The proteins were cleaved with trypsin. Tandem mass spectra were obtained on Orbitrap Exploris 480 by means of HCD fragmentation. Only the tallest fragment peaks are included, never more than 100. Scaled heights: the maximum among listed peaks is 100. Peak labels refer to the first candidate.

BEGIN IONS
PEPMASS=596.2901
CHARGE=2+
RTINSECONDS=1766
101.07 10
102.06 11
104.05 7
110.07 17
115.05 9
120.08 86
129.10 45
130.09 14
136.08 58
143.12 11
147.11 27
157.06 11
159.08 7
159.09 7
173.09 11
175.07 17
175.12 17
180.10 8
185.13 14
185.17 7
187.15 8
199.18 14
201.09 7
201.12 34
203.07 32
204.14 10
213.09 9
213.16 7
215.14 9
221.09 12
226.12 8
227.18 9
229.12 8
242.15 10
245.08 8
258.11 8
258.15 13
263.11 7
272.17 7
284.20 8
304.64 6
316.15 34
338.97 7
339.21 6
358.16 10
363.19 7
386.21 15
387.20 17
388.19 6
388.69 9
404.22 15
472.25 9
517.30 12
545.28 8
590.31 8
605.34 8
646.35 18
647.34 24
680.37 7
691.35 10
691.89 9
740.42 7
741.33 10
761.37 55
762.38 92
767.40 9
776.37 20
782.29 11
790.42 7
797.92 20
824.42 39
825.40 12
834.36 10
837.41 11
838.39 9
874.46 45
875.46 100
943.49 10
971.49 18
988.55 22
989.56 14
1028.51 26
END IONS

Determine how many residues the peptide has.
11 residues.

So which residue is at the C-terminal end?
That is lysine (K).

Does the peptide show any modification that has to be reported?
No, there is none to report.

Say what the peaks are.
- 120.08: Imm-F
- 129.10: y1-H2O
- 130.09: y1-NH3
- 136.08: Imm-Y
- 147.11: y1
- 221.09: b2
- 316.15: int(VTD)
- 363.19: y3
- 680.37: y6
- 767.40: y7
- 824.42: y8
- 971.49: y9
- 1028.51: y10

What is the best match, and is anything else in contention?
{"YGFGSAFVTDK": "very high"}